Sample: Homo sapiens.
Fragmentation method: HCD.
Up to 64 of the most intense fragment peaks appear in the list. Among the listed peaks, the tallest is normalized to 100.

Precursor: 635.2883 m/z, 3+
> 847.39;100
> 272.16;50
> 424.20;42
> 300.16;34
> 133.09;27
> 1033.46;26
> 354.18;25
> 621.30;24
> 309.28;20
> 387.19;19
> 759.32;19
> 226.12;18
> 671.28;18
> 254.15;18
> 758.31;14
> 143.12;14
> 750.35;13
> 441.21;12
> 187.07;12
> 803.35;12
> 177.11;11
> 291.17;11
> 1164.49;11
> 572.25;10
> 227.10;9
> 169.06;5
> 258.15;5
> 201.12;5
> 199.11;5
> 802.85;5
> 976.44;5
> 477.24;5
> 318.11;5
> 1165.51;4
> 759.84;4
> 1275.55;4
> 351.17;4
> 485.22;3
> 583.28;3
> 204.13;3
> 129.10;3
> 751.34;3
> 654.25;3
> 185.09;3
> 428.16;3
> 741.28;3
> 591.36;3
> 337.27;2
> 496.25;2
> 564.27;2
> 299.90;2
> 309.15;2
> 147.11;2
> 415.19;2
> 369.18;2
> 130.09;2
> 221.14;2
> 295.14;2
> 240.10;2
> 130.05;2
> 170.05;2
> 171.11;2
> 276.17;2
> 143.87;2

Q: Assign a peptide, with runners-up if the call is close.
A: (ac)-SGISPQQMGEPEGSWSGK
Confidence: 99%

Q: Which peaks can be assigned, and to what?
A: 147.11 y1; 204.13 y2; 291.17 y3; 477.24 y4; 564.27 y5; 621.30 y6; 750.35 y7; 847.39 y8; 424.20 y8++; 976.44 y9; 1033.46 y10; 1164.49 y11; 802.85 y15++; 130.05 b1; 187.07 b2; 300.16 b3; 387.19 b4; 129.10 y1-H2O; 130.09 y1-NH3; 415.19 y8-H2O++; 1275.55 y12-NH3; 169.06 b2-H2O; 369.18 b4-H2O; 272.16 a3; 143.12 int. GI-CO; 171.11 int. GI; 185.09 int. SP; 199.11 int. EP-CO; 201.12 int. IS; 226.12 int. PQ; 227.10 int. EP; 258.15 int. GIS; 318.11 int. MGE; 354.18 int. PQQ; 441.21 int. SPQQ; 485.22 int. PQQM; 671.28 int. PQQMGE

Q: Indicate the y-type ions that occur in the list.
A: y1, y2, y3, y4, y5, y6, y7, y8, y9, y10, y11 and y15.

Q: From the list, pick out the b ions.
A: b1, b2, b3 and b4.

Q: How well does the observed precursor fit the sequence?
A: Theory gives m/z 635.2879; the error is then +0.7 ppm.

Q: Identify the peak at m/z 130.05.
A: m/z 130.05 is b1: the first residue (S), charge 1+.